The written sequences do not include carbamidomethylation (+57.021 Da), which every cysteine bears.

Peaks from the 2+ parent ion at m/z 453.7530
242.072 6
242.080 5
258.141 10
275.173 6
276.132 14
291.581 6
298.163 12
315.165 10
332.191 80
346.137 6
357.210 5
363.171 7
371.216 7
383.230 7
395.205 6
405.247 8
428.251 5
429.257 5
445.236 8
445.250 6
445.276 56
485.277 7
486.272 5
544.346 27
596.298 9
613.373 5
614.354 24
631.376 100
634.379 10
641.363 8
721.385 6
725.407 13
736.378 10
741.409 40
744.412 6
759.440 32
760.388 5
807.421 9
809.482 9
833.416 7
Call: FQSVIGQK [0.99]
Calculated monoisotopic mass: 905.4971 Da
Share of listed intensity explained: 66%
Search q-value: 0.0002
Protein match: Myo-inositol catabolism protein IolE (iolE, A0A0H3C7Q5)
Location: 217-224
Organism: Caulobacter vibrioides
Specificity: one end was not made by the enzyme
Interpreted peaks:
258.141 → y2-NH3
275.173 → y2
276.132 → b2
315.165 → y3-NH3
332.191 → y3
346.137 → b3-NH3
363.171 → b3
371.216 → y7-H2O 2+
428.251 → y4-NH3
445.236 → precursor-NH3 2+
445.276 → y4
544.346 → y5
613.373 → y6-H2O
614.354 → y6-NH3
631.376 → y6
759.440 → y7
760.388 → b7

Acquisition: organism=Caulobacter vibrioides NA1000. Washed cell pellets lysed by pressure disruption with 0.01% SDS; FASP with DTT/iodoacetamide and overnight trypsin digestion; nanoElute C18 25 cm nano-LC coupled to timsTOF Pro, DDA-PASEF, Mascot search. Experimental condition: strain: NA1000; material: whole cells. Peptides were generated by digestion with trypsin. Instrument | timsTOF Pro.